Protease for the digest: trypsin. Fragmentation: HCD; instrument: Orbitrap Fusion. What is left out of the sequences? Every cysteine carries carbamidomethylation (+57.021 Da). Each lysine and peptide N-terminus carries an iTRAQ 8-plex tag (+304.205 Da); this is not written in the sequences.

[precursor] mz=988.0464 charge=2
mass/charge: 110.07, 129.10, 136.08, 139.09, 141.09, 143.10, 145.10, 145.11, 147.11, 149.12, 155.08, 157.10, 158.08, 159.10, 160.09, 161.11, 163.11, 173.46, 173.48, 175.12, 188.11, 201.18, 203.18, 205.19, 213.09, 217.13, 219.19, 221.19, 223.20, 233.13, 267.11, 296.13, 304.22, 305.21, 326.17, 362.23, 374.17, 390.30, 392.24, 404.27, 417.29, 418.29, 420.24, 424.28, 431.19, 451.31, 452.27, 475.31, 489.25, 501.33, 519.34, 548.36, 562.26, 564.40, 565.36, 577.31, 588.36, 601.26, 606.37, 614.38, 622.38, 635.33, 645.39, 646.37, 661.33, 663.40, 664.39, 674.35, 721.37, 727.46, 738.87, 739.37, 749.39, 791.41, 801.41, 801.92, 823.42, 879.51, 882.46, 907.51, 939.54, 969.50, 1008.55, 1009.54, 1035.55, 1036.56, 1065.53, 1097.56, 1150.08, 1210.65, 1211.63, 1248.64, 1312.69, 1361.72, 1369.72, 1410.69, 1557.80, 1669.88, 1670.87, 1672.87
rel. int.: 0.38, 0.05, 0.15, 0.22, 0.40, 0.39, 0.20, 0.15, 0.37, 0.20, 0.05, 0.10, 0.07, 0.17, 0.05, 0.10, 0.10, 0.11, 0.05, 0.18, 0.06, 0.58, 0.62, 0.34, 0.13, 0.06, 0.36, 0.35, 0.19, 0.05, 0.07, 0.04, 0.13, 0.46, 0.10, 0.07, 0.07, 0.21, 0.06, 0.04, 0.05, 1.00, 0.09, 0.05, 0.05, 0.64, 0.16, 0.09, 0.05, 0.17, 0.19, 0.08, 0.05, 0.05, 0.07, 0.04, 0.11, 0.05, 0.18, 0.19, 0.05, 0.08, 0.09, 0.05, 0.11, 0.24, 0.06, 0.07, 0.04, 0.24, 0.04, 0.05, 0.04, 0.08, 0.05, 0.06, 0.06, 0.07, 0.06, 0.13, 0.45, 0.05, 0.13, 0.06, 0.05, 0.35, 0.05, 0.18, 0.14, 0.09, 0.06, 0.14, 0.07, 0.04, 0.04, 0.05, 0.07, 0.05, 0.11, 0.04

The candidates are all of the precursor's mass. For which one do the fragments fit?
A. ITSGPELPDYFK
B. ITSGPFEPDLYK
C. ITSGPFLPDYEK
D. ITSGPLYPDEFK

Best fit: B

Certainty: very high, 99%
Peak identities: 418.29: b1; 451.31: y1; 939.54: y5; 1036.56: b7; 663.40: b4; 727.46: y3; 390.30: a1; 519.34: b2; 614.38: y2; 606.37: b3; 501.33: b2-H2O; 136.08: imm(Y); 1248.64: b9; 907.51: b6; 1008.55: a7; 588.36: b3-H2O; 326.17: internal PDL; 645.39: b4-H2O; 1557.80: y11; 1312.69: y8; 1369.72: y9; 1361.72: b10